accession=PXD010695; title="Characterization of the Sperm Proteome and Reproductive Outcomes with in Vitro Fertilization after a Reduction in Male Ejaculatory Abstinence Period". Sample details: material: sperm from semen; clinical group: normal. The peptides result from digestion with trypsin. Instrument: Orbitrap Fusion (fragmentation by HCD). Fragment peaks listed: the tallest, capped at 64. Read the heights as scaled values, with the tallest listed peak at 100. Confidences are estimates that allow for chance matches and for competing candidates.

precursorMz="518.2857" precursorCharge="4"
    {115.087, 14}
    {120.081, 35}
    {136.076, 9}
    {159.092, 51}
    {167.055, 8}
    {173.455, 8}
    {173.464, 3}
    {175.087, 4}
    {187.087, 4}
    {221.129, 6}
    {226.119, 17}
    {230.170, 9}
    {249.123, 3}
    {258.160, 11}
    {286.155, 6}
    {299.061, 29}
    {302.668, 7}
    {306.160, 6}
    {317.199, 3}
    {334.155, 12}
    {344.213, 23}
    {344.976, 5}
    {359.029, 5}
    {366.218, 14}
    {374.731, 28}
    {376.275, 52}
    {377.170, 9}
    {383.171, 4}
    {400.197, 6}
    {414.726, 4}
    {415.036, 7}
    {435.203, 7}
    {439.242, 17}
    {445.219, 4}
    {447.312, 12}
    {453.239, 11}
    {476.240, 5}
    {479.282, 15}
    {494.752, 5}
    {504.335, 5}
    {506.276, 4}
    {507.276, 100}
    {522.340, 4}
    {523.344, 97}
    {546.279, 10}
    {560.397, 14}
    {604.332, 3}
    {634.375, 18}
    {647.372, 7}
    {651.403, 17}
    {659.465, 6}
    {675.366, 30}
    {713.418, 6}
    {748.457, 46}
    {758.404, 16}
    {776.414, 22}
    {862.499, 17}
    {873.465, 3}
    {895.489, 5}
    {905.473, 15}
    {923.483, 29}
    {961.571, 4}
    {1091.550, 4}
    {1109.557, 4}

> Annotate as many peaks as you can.
ion	m/z
y1	376.275
y2	523.344
y3	651.403
y4	748.457
y4^2+	374.731
y5	862.499
y6	961.571
b1	344.213
b2	507.276
b3	604.332
b4	675.366
b5	776.414
b6	923.483
b7	1109.557
y3-17	634.375
y4-17^2+	366.218
b5-18	758.404
b6-18	905.473
b7-18	1091.550
a2	479.282
a4	647.372
a6	895.489
internal TF-28	221.129
internal PQ	226.119
internal TF	249.123
internal WV-28	258.160
internal WV	286.155
internal FW-28	306.160
internal FW	334.155
internal WVN	400.197
internal TFW	435.203
imm F	120.081
imm Y	136.076
imm W	159.092
cleaved tag	230.170

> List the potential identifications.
{"[+229.1629]-NYPATFWVNPQFK[+229.1629]": "almost certain"}

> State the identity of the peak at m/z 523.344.
m/z 523.344 is assigned as y2, that is, the last 2 residues (FK), charge 1+.

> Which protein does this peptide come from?
Calpain-1 catalytic subunit (CAPN1, P07384), residues 386 to 398.

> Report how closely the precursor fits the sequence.
The theoretical m/z is 518.2858, which gives an error of -0.2 ppm.